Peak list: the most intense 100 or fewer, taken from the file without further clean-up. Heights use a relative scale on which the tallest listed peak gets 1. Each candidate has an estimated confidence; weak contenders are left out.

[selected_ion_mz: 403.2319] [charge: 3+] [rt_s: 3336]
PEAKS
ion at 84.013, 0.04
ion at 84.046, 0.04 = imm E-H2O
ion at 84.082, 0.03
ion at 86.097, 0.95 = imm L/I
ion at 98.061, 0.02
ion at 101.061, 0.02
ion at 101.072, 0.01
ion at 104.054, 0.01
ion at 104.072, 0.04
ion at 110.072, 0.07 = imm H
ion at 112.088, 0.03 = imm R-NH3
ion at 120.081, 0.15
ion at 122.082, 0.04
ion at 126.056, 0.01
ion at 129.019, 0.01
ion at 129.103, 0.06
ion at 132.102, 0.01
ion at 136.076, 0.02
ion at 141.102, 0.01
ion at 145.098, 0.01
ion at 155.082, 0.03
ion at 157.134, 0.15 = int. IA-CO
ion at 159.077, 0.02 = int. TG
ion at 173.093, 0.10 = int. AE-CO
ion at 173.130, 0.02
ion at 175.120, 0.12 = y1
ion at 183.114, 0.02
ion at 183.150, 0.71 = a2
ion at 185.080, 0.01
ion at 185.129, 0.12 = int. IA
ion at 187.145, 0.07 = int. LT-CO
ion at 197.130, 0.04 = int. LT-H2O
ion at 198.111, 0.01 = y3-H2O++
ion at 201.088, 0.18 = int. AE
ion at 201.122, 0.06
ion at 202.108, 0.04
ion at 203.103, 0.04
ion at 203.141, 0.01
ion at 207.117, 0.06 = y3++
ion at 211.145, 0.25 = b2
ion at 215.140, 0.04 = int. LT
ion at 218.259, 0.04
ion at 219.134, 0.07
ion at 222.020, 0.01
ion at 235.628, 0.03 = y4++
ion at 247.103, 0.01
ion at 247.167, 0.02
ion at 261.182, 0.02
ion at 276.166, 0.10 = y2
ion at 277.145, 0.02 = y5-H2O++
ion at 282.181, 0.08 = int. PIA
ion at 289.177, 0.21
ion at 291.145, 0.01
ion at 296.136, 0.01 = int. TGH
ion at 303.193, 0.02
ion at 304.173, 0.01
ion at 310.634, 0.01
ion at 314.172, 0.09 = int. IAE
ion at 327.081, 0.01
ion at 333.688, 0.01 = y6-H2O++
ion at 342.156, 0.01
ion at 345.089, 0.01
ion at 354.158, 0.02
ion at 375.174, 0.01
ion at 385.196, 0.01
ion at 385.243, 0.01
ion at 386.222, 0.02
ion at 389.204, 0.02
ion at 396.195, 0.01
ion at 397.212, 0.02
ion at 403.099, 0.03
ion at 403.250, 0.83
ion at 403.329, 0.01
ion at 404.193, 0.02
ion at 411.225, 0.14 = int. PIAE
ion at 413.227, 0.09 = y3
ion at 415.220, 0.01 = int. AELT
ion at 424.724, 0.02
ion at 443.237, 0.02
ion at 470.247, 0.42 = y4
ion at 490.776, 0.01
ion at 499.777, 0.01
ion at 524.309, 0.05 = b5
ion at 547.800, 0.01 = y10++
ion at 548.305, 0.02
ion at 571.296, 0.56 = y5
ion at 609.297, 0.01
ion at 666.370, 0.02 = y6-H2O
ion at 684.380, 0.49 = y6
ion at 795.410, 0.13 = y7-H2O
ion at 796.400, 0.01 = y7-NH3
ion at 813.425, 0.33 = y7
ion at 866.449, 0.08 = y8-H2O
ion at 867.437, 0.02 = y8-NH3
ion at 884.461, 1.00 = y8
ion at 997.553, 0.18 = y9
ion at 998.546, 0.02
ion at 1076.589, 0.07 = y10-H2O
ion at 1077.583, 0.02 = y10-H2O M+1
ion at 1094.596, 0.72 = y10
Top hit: LPIAELTGHTR (99%)
Modified residues: none
Monoisotopic mass: 1206.6721 Da
Error: +1.5 ppm
Matched intensity: 77%
Cleavages seen: 10 of 10
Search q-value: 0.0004
Measured neutral mass: 1206.674 Da

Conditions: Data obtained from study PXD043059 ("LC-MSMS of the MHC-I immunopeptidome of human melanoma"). Derived from Homo sapiens. Recorded for this sample: extract: MHC class I immunoprecipitated peptides. Enzyme: none (no digestion step). Note that the instrument was orbitrap.